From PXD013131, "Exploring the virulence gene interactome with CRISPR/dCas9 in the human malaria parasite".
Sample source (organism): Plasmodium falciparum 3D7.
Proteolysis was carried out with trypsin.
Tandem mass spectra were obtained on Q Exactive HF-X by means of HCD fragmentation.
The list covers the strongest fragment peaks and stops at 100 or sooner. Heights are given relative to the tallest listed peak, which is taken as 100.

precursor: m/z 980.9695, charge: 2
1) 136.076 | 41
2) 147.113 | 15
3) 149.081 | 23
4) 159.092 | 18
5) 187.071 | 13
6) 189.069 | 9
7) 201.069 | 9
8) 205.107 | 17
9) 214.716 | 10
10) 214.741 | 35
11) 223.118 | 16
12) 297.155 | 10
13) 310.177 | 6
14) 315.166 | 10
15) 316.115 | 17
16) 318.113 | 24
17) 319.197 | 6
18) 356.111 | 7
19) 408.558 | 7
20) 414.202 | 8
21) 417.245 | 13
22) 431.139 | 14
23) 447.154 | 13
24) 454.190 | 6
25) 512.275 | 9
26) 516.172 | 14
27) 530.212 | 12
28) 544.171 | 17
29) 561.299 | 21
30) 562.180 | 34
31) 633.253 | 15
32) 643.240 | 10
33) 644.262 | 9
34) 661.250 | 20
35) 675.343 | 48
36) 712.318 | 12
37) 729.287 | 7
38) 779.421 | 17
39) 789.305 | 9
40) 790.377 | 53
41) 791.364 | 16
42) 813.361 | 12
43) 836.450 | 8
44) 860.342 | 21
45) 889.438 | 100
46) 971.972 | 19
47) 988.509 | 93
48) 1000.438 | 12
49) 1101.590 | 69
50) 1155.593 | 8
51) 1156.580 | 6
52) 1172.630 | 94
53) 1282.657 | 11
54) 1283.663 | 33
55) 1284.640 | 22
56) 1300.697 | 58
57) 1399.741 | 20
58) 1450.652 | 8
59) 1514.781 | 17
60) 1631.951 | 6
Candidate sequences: {"MGEEDVQALVVDNGSGNVK": "almost certain, 99%"}
Mods: none
Elemental formula: C80H133N23O32S
Share of listed intensity explained: 68%
Cleavages seen: 14 of 18
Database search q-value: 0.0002
Protein: Actin-1 (ACT1, Q8I4X0)
Taxon: Plasmodium falciparum
Measured neutral mass: 1959.924 Da
Order taken from the database: M1-G2, G14-S15, G16-V18
Peaks accounted for:
y1	147.113
internal GE	187.071
b2	189.069
internal GEE	316.115
b3	318.113
y4	417.245
internal GEED	431.139
b4	447.154
b5-H2O	544.171
y6	561.299
b5	562.180
a6	633.253
b6-H2O	643.240
b6	661.250
y7	675.343
b7	789.305
y8	790.377
b8	860.342
y9	889.438
precursor-H2O++	971.972
y10	988.509
y11	1101.590
y12-NH3	1155.593
y12	1172.630
y13-NH3	1283.663
y13	1300.697
y14	1399.741
y15	1514.781